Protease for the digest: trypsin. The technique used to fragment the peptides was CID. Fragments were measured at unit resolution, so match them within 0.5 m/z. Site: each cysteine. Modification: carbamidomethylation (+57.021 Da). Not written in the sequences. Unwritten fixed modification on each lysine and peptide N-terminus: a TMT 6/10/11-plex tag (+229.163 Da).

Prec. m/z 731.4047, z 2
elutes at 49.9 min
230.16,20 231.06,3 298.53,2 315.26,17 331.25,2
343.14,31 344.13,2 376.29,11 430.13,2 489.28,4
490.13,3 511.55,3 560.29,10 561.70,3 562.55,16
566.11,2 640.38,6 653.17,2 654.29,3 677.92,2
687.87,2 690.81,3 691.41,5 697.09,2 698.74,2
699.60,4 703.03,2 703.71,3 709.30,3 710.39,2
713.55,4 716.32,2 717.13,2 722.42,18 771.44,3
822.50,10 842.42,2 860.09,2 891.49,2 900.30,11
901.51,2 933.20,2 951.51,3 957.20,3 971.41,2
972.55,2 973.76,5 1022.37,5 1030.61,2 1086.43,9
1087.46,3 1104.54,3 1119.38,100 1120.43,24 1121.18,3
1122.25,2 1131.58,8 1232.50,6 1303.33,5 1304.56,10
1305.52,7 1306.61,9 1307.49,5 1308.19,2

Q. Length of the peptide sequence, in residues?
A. It contains 9 residues.

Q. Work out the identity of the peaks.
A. 376.29 y1, 562.55 y3, 691.41 y4, 822.50 y5, 951.51 y6, 1022.37 y7, 1119.38 y8, 560.29 y8²⁺, 343.14 b1, 640.38 b4, 771.44 b5, 900.30 b6, 1086.43 b8, 315.26 a1, 722.42 prec-H2O²⁺, 1087.46 b8 iso1, 1120.43 y8 iso1

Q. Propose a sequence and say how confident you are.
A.
1. LPAEMEGEK (confidence 99%)

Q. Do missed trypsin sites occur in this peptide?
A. Zero.

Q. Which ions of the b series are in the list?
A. b1, b4, b5, b6 and b8.